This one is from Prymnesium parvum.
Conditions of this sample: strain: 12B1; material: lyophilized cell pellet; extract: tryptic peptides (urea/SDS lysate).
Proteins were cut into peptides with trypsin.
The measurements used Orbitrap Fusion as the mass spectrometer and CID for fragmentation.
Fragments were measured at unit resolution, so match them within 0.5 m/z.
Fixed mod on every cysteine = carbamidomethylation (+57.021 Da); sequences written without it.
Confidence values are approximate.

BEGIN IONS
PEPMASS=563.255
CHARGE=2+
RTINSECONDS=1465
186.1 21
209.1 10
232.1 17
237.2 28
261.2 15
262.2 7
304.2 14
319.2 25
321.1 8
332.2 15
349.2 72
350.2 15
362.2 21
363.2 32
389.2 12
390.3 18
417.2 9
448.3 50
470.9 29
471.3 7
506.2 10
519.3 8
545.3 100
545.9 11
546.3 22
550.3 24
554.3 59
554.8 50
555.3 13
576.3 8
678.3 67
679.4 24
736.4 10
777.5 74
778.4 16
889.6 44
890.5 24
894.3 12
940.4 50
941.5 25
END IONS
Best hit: NAYVQCASGR
Confidence: 0.99
Elemental formula: C45H72N16O16S | Bonds covered: 8 of 9 | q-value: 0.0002 | From protein: COX assembly mitochondrial protein (AB1Y20_015795, A0AB34K1G6) | Protein's organism: Prymnesium parvum | Neutral mass: 1124.495 Da | Stretches of unproven order: G9-R10
Fragment ions:
  232.1 y2
  319.2 y3
  390.3 y4
  550.3 y5
  678.3 y6
  777.5 y7
  389.2 y7++
  940.4 y8
  470.9 y8++
  506.2 y9++
  186.1 b2
  349.2 b3
  448.3 b4
  576.3 b5
  736.4 b6
  894.3 b8
  332.2 b3-NH3
  321.1 a3
  554.3 precursor-H2O++
  350.2 b3 iso1
  679.4 y6 iso1
  778.4 y7 iso1
  941.5 y8 iso1